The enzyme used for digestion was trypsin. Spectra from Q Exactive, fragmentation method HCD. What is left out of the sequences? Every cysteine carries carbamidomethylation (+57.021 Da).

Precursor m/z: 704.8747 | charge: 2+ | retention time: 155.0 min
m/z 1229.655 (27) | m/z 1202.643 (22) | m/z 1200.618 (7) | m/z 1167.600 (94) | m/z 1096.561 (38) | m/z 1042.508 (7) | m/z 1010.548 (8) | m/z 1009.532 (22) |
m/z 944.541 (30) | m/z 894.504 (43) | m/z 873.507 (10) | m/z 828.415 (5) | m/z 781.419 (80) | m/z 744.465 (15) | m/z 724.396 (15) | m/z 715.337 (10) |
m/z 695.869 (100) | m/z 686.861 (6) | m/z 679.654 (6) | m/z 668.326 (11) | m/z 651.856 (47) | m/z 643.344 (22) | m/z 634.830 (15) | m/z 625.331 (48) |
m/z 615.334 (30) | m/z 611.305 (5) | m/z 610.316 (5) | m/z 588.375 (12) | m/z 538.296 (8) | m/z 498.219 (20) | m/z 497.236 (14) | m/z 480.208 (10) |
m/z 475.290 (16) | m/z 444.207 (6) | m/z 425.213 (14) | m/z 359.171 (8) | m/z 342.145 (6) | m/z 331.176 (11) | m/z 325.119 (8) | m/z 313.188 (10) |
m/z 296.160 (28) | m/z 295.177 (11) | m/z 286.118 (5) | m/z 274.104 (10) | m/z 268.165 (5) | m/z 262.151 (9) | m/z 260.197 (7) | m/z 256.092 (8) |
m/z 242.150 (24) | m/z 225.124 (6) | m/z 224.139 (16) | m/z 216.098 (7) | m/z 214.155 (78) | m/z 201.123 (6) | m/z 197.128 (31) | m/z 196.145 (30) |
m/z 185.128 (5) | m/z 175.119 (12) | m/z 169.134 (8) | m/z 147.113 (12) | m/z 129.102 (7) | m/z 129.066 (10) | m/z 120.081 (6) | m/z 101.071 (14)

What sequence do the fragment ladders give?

Precursor record: m/z 704.8747 | charge 2+ | neutral mass 1407.735 Da.

y series, read from the C-terminus, beginning at water plus a proton (19.018):
y1 175.119: +156.101 = R
y2 262.151: +87.032 = S
y3 425.213: +163.062 = Y
y4 538.296: +113.083 = L/I
y5 625.331: +87.035 = S
y6 724.396: +99.065 = V
y7 781.419: +57.023 = G
y8 894.504: +113.085 = L/I
y9 1009.532: +115.028 = D
y10 1096.561: +87.029 = S
y11 1167.600: +71.039 = A
Step from the final y ion to the whole peptide (MH+): 241.14 = a gap that may be L/I + Q (this step gives no order)

b series, N-terminal end first, starting from the mass of a proton (1.007):
b2 242.150: +241.143 = a gap that may be L/I + Q (this step gives no order)
b3 313.188: +71.038 = A

Sequence with mass gaps: {241.143}ASDLGVSLYSR. Each L may be isoleucine.

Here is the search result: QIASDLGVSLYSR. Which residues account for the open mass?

QI weighs 241.143, for the gap of 241.143.
Calculated mass 1407.736 Da; observed 1407.735 Da.

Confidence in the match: firm
Assignments: 101.071: a1, 175.119: y1, 185.128: internal IA, 201.123: internal SL, 214.155: a2, 224.139: b2-18, 225.124: b2-17, 242.150: b2, 256.092: internal ASD-18, 262.151: y2, 274.104: internal ASD, 295.177: b3-18, 296.160: b3-17, 313.188: b3, 425.213: y3, 497.236: b5-18, 498.219: b5-17, 538.296: y4, 610.316: b6-18, 611.305: b6-17, 625.331: y5, 668.326: b7-17, 695.869: p-18^2, 724.396: y6, 781.419: y7, 894.504: y8, 1009.532: y9, 1096.561: y10, 1167.600: y11